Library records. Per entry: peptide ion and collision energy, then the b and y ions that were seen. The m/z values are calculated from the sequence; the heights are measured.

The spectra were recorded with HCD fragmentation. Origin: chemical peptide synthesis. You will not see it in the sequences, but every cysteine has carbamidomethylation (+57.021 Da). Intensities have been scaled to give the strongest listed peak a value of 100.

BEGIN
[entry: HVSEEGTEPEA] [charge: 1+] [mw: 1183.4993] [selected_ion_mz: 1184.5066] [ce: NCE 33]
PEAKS
869.364: 100 (b8)
237.135: 74 (b2)
316.150: 51 (y3)
582.252: 48 (b5)
740.321: 34 (b7)
324.167: 22 (b3)
639.273: 22 (b6)
453.209: 21 (b4)
1095.459: 16 (b10)
END

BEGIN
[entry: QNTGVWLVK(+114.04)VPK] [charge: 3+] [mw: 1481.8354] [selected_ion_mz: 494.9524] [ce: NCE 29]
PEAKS
684.440: 100 (y5)
585.372: 85 (y4)
244.166: 66 (y2)
797.524: 38 (y6)
343.234: 33 (y3)
500.246: 30 (b5)
686.326: 26 (b6)
342.724: 19 (y5²⁺)
147.113: 12 (y1)
799.410: 10 (b7)
492.305: 9 (y7²⁺)
401.178: 8 (b4)
243.109: 7 (b2)
983.604: 7 (y7)
399.266: 4 (y6²⁺)
293.190: 3 (y4²⁺)
344.156: 2 (b3)
END

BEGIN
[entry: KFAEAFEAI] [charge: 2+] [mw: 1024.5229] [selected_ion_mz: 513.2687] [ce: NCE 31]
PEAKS
132.102: 100 (y1)
823.398: 81 (b7)
203.139: 60 (y2)
694.356: 52 (b6)
894.436: 45 (b8)
547.287: 41 (b5)
476.250: 11 (b4)
347.208: 7 (b3)
276.171: 4 (b2)
347.682: 3 (b6²⁺)
332.182: 2 (y3)
END